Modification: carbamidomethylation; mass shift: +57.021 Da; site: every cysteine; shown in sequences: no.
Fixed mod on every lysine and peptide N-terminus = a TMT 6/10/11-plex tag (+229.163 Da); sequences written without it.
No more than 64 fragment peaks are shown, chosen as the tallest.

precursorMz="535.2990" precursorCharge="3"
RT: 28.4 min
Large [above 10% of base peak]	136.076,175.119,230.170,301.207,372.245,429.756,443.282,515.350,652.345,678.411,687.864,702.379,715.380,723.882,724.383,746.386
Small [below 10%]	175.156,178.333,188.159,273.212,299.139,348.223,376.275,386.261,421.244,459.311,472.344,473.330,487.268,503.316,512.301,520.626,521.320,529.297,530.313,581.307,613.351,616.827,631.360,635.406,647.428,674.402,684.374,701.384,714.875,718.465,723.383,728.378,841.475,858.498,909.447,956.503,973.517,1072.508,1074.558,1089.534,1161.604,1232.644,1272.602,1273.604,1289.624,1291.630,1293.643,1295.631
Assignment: AAASTDYYKR
Confidence in the match: 99%
Modifications: only the fixed ones
Chemical formula: C66[13C]8H116N16[15N]2O21
Monoisotopic mass: 1602.8772 Da
Matched intensity: 64%
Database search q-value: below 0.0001
Source protein: Pyruvate dehydrogenase E1 component subunit alpha, somatic form, mitochondrial (PDHA1, P08559)
Observed mass: 1602.875 Da
Stretches of unproven order: none
Identified fragments: {"immonium Y": 136.076, "y1+": 175.119, "whole tag": 230.170, "a1+": 273.212, "b1+": 301.207, "y3++": 348.223, "b2+": 372.245, "y4-NH3++": 421.244, "y4++": 429.756, "b3+": 443.282, "y5++": 487.268, "b4-H2O+": 512.301, "y2-NH3+": 515.350, "precursor-H2O+++": 529.297, "b4+": 530.313, "y7++": 581.307, "b5-H2O+": 613.351, "y8++": 616.827, "b5+": 631.360, "y9++": 652.345, "y3-NH3+": 678.411, "b9++": 715.380, "b6-H2O+": 728.378, "b6+": 746.386, "y4-NH3+": 841.475, "y4+": 858.498, "b7+": 909.447, "y5-NH3+": 956.503, "y5+": 973.517, "b8+": 1072.508, "y7+": 1161.604, "y8+": 1232.644}

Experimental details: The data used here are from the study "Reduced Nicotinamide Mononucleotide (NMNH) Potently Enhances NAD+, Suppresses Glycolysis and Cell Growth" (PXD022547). The sample originates from Homo sapiens. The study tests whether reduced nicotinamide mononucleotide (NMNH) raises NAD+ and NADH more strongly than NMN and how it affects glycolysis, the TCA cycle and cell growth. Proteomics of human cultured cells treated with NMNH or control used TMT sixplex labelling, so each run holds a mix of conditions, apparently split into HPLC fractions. Conditions of this sample: material: cultured cells. Peptides were generated by digestion with trypsin. Spectra from Orbitrap Fusion Lumos, fragmentation method HCD.